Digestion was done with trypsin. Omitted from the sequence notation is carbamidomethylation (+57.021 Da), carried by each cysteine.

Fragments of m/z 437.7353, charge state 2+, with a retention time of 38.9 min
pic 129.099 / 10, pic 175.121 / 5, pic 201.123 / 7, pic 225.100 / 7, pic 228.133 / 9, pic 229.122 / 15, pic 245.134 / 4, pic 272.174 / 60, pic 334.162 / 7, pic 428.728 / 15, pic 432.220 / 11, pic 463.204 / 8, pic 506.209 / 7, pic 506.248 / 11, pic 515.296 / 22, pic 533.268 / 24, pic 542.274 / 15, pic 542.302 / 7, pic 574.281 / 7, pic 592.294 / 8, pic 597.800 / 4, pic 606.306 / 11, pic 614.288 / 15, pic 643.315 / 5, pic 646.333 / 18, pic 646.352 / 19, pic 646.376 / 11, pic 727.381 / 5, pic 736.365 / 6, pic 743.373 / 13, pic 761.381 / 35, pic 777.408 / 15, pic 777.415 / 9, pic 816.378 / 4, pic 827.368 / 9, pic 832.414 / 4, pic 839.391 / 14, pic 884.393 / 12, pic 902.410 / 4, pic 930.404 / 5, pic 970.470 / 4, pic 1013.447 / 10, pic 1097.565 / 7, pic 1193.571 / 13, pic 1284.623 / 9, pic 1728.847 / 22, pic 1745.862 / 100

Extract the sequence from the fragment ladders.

Precursor m/z 437.7353 at 2+ works out to 873.456 Da neutral mass.

y ladder from the C-terminus, baseline water + proton = 19.018:
y1 175.121: +156.103 = R
y3 432.220: +257.099 = a mass that would fit A + W, or C(+57.02) + P, or E + Q
y4 533.268: +101.048 = T
y5 646.352: +113.084 = L/I
y6 761.381: +115.029 = D
The last y ion falls 113.08 short of MH+, which corresponds to L/I

Together the steps give LDLT(257.099 Da)R, with each open stretch written as its mass. Any L could be I.

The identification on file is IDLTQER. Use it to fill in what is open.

QE weighs 257.101, for the gap of 257.099.
The whole peptide comes to 873.456 Da, against 873.456 measured.

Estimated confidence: 95%
Explained peaks: y1 (175.12); a2 (201.12); b2 (229.12); precursor-H2O++ (428.73); y3 (432.22); y4 (533.27); y5 (646.35); y6-H2O (743.37); y6 (761.38)